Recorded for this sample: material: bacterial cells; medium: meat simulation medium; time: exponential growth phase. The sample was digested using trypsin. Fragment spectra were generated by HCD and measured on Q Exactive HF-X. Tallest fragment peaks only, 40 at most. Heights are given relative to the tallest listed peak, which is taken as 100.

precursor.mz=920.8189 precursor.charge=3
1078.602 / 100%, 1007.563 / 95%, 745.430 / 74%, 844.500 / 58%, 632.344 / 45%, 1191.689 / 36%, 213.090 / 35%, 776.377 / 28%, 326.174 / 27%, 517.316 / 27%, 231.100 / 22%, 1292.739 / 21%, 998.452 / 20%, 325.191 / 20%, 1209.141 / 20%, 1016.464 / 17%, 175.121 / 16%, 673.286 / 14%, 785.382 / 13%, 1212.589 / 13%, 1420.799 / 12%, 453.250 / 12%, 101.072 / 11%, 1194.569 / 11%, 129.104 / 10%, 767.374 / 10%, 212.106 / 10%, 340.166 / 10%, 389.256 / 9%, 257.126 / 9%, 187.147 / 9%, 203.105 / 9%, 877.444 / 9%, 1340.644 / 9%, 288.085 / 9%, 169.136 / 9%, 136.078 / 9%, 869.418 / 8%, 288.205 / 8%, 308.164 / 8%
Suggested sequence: ETLN(+0.98)GDADKAPVQQTLAYVLDQTLR (highly likely)
Precursor error: +13.4 ppm
Explained intensity: 91%
Bonds covered: 16 of 24
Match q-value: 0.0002
Fragment matches:
1078.602 / 100% (y(9)), 1007.563 / 95% (y(8)), 745.430 / 74% (y(6)), 844.500 / 58% (y(7)), 632.344 / 45% (y(5)), 1191.689 / 36% (y(10)), 213.090 / 35% (b(2)-H2O), 776.377 / 28% (b(15)-H2O^2), 326.174 / 27% (b(3)-H2O), 517.316 / 27% (y(4)), 231.100 / 22% (b(2)), 1292.739 / 21% (y(11)), 998.452 / 20% (b(10)-H2O), 325.191 / 20% (int PVQ), 1209.141 / 20% (y(22)^2), 1016.464 / 17% (b(10)), 175.121 / 16% (y(1)), 673.286 / 14% (?), 785.382 / 13% (b(15)^2), 1212.589 / 13% (b(12)), 1420.799 / 12% (y(12)), 453.250 / 12% (int PVQQ), 101.072 / 11% (immonium Q), 1194.569 / 11% (b(12)-H2O), 129.104 / 10% (?), 767.374 / 10% (?), 212.106 / 10% (?), 340.166 / 10% (?), 389.256 / 9% (y(3)), 257.126 / 9% (int QQ), 187.147 / 9% (?), 203.105 / 9% (a(2)), 877.444 / 9% (b(17)^2), 1340.644 / 9% (b(13)), 288.085 / 9% (int N(+0.98)GD), 169.136 / 9% (?), 136.078 / 9% (immonium Y), 869.418 / 8% (?), 288.205 / 8% (y(2)), 308.164 / 8% (y(5)-NH3^2)